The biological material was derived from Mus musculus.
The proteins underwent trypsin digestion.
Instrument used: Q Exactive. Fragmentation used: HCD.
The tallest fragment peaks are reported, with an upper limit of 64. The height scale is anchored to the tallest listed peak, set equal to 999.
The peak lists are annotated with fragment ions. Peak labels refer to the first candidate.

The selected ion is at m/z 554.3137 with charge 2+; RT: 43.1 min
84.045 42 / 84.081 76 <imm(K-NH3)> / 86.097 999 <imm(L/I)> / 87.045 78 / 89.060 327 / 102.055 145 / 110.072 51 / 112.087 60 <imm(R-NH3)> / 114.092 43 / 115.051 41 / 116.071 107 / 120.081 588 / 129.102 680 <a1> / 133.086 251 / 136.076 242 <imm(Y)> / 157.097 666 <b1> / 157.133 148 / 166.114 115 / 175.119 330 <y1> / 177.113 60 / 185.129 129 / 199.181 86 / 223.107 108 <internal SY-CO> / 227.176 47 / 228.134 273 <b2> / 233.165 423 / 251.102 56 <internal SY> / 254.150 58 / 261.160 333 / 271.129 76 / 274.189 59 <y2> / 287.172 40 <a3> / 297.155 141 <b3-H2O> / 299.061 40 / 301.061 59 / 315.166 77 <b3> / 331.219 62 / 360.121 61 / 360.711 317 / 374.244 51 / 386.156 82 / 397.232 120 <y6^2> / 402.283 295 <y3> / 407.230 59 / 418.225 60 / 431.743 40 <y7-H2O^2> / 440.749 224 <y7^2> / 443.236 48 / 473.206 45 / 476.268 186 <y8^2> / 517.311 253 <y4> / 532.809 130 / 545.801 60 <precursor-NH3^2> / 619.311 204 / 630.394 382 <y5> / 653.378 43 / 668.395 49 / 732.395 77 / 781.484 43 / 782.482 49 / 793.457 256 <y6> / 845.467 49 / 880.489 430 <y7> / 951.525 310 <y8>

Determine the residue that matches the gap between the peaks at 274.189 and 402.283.
Here the gap is 128.094, a match for lysine (K) with its residue mass of 128.095.

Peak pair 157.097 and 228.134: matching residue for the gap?
That is a gap of 71.037, so it matches alanine (A) (residue mass 71.037).

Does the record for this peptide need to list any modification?
Yes, the peptide carries carbamylation on the N-terminus.

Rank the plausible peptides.
  (carb)-LASYLDKVR, good

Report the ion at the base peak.
The signal at m/z 86.097 corresponds to imm(L/I), namely the immonium ion of leucine or isoleucine.